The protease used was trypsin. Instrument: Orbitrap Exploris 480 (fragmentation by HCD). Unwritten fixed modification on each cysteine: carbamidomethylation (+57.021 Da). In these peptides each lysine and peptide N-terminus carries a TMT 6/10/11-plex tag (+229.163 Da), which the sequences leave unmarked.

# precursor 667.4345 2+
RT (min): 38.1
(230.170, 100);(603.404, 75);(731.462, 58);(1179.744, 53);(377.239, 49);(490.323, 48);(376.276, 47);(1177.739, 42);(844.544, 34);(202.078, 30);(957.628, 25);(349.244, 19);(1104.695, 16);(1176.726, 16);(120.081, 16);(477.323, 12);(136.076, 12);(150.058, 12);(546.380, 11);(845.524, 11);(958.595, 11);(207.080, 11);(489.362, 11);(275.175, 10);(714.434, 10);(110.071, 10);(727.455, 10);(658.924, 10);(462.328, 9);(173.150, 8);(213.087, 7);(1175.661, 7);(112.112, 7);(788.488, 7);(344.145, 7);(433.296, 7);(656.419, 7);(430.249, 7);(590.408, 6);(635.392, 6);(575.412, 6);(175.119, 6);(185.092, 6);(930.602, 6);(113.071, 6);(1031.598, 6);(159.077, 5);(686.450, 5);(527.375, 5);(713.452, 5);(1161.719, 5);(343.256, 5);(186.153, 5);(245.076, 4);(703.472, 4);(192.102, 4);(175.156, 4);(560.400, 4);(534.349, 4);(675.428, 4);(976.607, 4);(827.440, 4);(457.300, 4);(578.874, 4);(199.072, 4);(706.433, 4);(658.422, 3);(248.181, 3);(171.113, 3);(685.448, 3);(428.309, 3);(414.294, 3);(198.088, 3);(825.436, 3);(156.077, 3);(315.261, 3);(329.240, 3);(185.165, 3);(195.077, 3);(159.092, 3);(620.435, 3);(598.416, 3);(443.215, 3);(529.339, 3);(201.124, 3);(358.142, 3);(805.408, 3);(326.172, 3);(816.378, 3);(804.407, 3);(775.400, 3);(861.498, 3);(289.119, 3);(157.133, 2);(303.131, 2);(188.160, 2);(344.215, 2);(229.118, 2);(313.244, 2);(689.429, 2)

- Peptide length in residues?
  It has 8 residues.

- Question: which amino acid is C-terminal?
  K, that is, lysine.

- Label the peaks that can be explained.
  376.276 (y1 +K); 489.362 (y2 +L); 546.380 (y3 +G); 844.544 (y6 +LQG); 957.628 (y7 +L); 377.239 (b1 +F); 490.323 (b2 +L); 603.404 (b3 +L); 731.462 (b4 +Q); 788.488 (b5 +G); 958.595 (b7 +GL); 713.452 (b4-18); 714.434 (b4-17); 349.244 (a1); 462.328 (a2); 575.412 (a3); 703.472 (a4); 930.602 (a7); 658.422 (prec-18^2); 658.924 (prec-17^2); 171.113 (int(GL)); 120.081 (immonium F); 230.170 (tag ion)

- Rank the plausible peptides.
  #1 FLLQGGLK: 99%

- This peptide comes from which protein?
  SusC/RagA family TonB-linked outer membrane protein (EU348_03050, A0A411DIJ2, Chryseobacterium indologenes), residues 353 to 360 (other genes whose proteins hold it: 1).

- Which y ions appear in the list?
  y1, y2, y3, y6 and y7.

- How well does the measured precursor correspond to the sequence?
  Error in ppm: +0.7 (calculated m/z 667.4340).